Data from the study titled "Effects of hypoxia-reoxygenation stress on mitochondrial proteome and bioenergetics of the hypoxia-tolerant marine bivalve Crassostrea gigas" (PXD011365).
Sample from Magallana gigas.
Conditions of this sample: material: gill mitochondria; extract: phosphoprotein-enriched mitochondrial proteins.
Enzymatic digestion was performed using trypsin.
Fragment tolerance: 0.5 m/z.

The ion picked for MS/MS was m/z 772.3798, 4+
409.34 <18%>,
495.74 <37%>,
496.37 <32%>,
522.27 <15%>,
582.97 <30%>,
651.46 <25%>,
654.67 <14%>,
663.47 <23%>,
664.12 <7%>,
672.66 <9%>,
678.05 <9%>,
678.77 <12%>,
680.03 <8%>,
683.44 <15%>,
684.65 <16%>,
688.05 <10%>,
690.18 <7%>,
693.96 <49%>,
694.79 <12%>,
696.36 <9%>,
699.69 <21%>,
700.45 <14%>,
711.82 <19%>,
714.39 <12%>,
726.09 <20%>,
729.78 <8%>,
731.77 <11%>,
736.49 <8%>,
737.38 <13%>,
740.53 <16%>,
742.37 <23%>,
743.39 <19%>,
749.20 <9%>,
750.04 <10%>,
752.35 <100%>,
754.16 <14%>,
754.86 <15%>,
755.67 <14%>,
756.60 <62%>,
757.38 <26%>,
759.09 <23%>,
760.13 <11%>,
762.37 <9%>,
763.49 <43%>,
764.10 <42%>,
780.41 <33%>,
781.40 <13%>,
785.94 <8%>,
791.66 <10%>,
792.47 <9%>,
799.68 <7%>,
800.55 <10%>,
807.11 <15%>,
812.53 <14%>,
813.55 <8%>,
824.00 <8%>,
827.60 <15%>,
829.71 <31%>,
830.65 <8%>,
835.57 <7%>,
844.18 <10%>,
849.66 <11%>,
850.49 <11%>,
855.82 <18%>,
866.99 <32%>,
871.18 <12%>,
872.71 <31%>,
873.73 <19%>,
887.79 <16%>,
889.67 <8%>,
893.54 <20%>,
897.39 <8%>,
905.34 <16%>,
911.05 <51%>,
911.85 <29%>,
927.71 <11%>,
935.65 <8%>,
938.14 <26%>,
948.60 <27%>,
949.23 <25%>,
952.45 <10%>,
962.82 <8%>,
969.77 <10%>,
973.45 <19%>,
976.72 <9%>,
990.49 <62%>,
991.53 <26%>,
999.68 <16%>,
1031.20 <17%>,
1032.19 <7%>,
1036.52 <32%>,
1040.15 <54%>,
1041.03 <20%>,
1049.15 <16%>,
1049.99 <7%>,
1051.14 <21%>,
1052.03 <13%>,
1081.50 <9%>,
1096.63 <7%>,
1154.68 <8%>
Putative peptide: ENLDELKQELEM(ox)DEHKVPIEELYAR
Chance of being right: 99%
Mods: oxidation on M12
Theoretical neutral mass: 3085.4914 Da
Cleavages seen: 16 of 24
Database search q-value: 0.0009
Order not fixed by the main ion series: E1-L3, K7-L10, M12-D13, Y23-R25
Peaks accounted for: 990.49 is y8, 1040.15 is b17-H2O^2, 911.05 is y22^3, 495.74 is y8^2 or y12^3, 780.41 is y6, 866.99 is b14^2, 872.71 is y21^3, 829.71 is y20^3, 582.97 is y14^3, 938.14 is y15^2, 991.53 is y8 isotope, 651.46 is y5, 742.37 is y12^2, 893.54 is y7, 409.34 is y3, 999.68 is b16^2, 1049.15 is b17^2, 522.27 is y4, 781.40 is y6 isotope, 714.39 is b6, 952.45 is b8-H2O, 1081.50 is b9-H2O, 696.36 is b6-H2O, 935.65 is b15^2